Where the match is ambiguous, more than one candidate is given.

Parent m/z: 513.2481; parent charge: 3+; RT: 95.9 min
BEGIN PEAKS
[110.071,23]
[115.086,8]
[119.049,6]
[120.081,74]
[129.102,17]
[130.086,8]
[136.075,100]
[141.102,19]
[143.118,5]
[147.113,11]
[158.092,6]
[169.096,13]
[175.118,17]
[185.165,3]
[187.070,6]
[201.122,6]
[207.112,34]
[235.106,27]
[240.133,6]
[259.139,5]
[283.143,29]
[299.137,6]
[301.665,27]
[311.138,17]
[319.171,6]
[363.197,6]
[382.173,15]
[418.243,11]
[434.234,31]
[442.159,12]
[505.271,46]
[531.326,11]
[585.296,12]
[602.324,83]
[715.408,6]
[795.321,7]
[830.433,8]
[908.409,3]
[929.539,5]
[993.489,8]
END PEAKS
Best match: AYFYYDIPAASTR, almost certain, 99%
Modified residues: none
Calculated monoisotopic mass: 1536.7249 Da
Share of listed intensity explained: 81%
Cleavages seen: 10 of 12
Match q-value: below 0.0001
Source protein: VWFA domain-containing protein (MEDL_41568, A0A8S3T3Z8)
Species: Mytilus edulis
Order taken from the database: A1-Y2, S11-T12
Assigned peaks: imm(F) 120.081; imm(Y) 136.075; PA-CO internal 141.102; y1-NH3 158.092; PA internal 169.096; y1 175.118; a2 207.112; b2 235.106; PAA internal 240.133; y2-NH3 259.139; YF-CO internal 283.143; y6 2+ 301.665; YF internal 311.138; y3 363.197; b3 382.173; y4 434.234; YYD internal 442.159; y5 505.271; y6-NH3 585.296; y6 602.324; y7 715.408; y8 830.433; y9 993.489

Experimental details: Biological source: Mytilus edulis. Sample details: material: digestive gland mitochondria; extract: phosphoprotein enrichment; treatment: normoxic control. Protein digestion was performed with trypsin. Data acquired on Q Exactive.